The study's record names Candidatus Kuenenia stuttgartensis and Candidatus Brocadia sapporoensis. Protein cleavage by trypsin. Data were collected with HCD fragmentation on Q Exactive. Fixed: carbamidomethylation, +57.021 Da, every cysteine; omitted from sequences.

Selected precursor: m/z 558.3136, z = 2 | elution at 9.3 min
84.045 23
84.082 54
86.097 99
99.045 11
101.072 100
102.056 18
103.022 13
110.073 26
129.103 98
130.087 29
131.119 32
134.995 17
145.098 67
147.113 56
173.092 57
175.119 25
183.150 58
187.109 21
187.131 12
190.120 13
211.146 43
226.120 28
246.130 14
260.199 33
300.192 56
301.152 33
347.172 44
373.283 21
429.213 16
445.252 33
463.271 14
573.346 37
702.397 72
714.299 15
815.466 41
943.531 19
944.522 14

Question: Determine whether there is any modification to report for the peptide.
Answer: No reportable modification.

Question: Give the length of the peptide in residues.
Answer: The peptide has 10 residues.

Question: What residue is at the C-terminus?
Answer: Arginine (R)

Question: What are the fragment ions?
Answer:
175.119  y1 +R
445.252  y4 +NVG
573.346  y5 +K
702.397  y6 +E
815.466  y7 +I
943.531  y8 +Q
173.092  b2 +TA
301.152  b3 +Q
463.271  y8-H2O(2+)
145.098  a2
84.045  E-H2O immonium
84.082  K-NH3 immonium
86.097  L/I immonium
101.072  Q immonium
102.056  E immonium

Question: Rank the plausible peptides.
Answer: TAQIEKNVGR - 0.99

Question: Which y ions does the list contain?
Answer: y1, y4, y5, y6, y7 and y8.